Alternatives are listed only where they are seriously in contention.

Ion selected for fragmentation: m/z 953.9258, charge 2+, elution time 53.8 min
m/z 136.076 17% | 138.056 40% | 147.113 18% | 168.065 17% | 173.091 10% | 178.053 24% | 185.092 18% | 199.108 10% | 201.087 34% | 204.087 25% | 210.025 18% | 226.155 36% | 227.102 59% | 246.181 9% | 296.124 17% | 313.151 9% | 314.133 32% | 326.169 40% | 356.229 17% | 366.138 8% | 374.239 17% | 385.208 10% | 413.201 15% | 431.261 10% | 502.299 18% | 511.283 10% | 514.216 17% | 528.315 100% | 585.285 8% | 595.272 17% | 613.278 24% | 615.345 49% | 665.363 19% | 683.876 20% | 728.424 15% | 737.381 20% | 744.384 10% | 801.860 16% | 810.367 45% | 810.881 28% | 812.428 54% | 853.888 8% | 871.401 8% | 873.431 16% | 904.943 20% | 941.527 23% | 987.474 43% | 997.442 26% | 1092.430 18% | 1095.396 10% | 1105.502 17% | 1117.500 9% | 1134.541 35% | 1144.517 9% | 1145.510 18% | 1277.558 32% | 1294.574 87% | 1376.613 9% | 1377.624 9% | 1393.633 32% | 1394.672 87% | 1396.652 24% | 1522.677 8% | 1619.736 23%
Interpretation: AESPEVC(cam)FNEESPKIGN, secure, 99%
PTMs: carbamidomethylation on C7; Formula: C80H123N21O31S; Calculated monoisotopic mass: 1905.8415 Da; Matched intensity: 55%; Bonds covered: 12 of 16; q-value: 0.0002; From protein: Afamin (AFM, P43652); Protein positions: 583-599; Organism: Homo sapiens
Marked peaks:
m/z 528.315: y5
m/z 1294.574: y11
m/z 227.102: PE internal
m/z 615.345: y6
m/z 810.367: y14^2
m/z 987.474: y9
m/z 326.169: PEV internal
m/z 226.155: PK internal
m/z 1134.541: y10
m/z 201.087: b2
m/z 314.133: ESP internal
m/z 1393.633: y12
m/z 613.278: b6
m/z 1619.736: y14
m/z 185.092: SP internal
m/z 514.216: b5
m/z 296.124: ESP-18 internal
m/z 595.272: b6-18
m/z 801.860: y14-17^2
m/z 873.431: y8
m/z 413.201: SPEV internal
m/z 744.384: y7
m/z 173.091: a2
m/z 511.283: y5-17
m/z 199.108: PE-28 internal
m/z 431.261: y4
m/z 1377.624: y12-17 isotope
m/z 1376.613: y12-17
m/z 1522.677: y13
m/z 853.888: y15^2
m/z 585.285: a6

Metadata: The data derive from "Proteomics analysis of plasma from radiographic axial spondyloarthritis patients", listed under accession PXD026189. The sample originates from Homo sapiens. Conditions of this sample: material: depleted plasma; treatment: adalimumab; clinical group: axial spondyloarthritis, non-responder. Cleaved with trypsin. Instrument of acquisition: Q Exactive HF.